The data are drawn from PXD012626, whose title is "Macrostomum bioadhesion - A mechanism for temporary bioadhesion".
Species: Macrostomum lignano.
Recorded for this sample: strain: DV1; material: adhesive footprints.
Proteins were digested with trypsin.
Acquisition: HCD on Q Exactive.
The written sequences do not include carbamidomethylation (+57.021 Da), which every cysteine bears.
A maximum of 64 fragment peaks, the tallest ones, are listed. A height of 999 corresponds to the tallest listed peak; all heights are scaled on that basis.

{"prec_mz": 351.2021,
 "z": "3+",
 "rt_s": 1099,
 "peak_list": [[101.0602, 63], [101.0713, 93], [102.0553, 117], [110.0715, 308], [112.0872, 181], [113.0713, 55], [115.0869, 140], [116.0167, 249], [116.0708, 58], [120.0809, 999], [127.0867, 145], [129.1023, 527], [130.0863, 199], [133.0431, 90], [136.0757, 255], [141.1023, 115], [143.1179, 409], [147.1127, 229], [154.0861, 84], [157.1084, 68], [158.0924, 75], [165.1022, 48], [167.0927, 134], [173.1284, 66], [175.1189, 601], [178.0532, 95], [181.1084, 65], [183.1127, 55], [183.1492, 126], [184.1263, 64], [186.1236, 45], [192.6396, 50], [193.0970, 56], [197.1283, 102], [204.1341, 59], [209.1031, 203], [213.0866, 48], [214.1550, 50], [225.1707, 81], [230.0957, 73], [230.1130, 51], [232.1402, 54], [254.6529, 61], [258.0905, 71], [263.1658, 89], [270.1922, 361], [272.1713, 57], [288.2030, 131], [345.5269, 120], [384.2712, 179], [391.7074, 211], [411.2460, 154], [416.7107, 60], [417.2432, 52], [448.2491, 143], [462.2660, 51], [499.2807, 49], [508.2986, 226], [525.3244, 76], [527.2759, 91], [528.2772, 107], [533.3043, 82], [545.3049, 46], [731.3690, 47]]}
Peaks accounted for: {"y1": 175.12, "b2": 270.19, "y4-NH3": 508.30, "y6^2+": 391.71, "immonium R-NH3": 112.09, "y3-NH3": 411.25, "b2-NH3^2+": 127.09, "y7^2+": 448.25, "parent-NH3^3+": 345.53, "b4": 527.28, "immonium C(cam)": 133.04, "y4^2+": 263.17, "y4": 525.32, "y1-NH3": 158.09, "y1-H2O": 157.11, "b3^2+": 184.13, "y4-NH3^2+": 254.65, "a4": 499.28}
Interpretation: RLPCPPRR
Estimated confidence: tentative
Alternative assignments: RIPCPPRR - tentative